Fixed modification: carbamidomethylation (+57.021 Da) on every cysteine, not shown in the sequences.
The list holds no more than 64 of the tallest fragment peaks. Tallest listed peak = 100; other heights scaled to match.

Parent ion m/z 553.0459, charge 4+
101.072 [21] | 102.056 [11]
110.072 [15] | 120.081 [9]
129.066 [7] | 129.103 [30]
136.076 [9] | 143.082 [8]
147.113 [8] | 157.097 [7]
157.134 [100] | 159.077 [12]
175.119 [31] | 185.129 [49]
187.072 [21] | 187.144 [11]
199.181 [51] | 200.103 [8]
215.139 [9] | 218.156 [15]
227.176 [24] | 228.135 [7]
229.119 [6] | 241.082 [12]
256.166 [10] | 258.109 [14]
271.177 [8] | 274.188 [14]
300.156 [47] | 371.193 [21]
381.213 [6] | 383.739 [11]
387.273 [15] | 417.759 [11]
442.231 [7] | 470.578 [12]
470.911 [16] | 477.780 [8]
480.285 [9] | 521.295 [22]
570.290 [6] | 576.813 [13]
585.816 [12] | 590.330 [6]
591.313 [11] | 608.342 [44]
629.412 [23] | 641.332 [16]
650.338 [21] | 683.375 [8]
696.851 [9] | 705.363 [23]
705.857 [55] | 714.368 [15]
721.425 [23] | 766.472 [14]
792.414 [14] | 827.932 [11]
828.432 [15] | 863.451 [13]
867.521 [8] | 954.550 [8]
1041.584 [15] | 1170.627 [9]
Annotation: 101.072 Imm-Q, 102.056 Imm-E, 110.072 Imm-H, 129.066 AG internal, 129.103 GV-CO internal, 143.082 AA internal, 157.097 GV internal, 157.134 a2, 159.077 DA-CO internal, 175.119 y1, 185.129 b2, 187.072 DA internal, 200.103 AAG internal, 228.135 VQ internal, 229.119 LD internal, 256.166 ALA internal, 258.109 QE internal, 274.188 y2, 300.156 b3, 371.193 b4, 383.739 y5^2, 387.273 y3, 477.780 y7^2, 521.295 y8^2, 576.813 y9-H2O^2, 585.816 y9^2, 608.342 b7-H2O, 629.412 y4, 641.332 y10-H2O^2, 650.338 y10^2, 683.375 b8, 705.363 y11-H2O^2, 705.857 y11-NH3^2, 714.368 y11^2, 766.472 y5, 792.414 y13^2, 827.932 y14^2, 828.432 y14^2+i, 863.451 y15^2, 867.521 y6, 954.550 y7, 1041.584 y8, 1170.627 y9
Possible peptides:
#1 ALDALAAGVQEESSTHK(gg)IVR, 99%
Calculated monoisotopic mass: 2208.1499 Da
Explained intensity: 75%
Organism: Homo sapiens
Cleavage: one end was not made by the enzyme
Order taken from the database: A1-L2

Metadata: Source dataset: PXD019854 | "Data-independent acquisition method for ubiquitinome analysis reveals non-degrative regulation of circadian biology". Sample origin: Homo sapiens. The sample: strain: U2OS; material: cells; treatment: MG132 (proteasome inhibitor); dose: 10 µM; time: 4 h; medium: DMEM with 10% fetal bovine serum; extract: diGly (K-ε-GG) antibody enrichment; fraction: pool P2. The enzyme used for digestion was trypsin. How were the spectra acquired? On Q Exactive, using HCD.